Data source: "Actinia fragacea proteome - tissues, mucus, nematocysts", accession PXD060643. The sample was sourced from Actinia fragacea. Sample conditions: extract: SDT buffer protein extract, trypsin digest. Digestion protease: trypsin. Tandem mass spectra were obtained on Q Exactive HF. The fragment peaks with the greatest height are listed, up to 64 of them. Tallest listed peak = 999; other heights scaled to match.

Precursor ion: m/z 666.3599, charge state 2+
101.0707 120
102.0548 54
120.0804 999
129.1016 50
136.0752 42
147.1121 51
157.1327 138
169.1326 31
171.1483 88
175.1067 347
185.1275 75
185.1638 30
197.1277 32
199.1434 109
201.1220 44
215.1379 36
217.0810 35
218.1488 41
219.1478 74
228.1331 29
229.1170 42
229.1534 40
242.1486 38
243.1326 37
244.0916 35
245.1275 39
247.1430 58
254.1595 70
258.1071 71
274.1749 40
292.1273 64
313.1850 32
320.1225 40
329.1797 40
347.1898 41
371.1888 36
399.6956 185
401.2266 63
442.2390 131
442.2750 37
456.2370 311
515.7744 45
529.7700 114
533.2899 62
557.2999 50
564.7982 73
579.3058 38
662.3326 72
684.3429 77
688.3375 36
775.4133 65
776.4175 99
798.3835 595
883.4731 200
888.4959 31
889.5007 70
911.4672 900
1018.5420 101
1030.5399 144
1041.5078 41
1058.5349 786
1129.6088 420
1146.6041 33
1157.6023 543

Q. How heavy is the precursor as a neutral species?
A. 1330.705 Da. Working: subtract the proton mass 1.00728 from the m/z, then multiply by 2.

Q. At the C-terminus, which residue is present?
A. Glycine, i.e. G.

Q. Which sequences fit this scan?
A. RPFPGENIFVVG 99%

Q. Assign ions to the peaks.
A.
ion	m/z
y2+	175.1067
y3+	274.1749
b2+	254.1595
b3+	401.2266
b6+	684.3429
b7+	798.3835
b7++	399.6956
b8+	911.4672
b8++	456.2370
b9+	1058.5349
b9++	529.7700
b10+	1157.6023
b10++	579.3058
b9-NH3+	1041.5078
a8+	883.4731
a9+	1030.5399
a10+	1129.6088
int VV-CO	171.1483
int VV	199.1434
int FV-CO	219.1478
int NI	228.1331
int EN	244.0916
int PF	245.1275
int FV	247.1430
E immonium	102.0548
F immonium	120.0804

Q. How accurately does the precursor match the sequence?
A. The m/z should be 666.3590 in theory, so the error is +1.4 ppm.

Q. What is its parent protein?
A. Amine oxidase (LOC116296883, A0A6P8HWT9, Actinia tenebrosa), residues 496 to 507.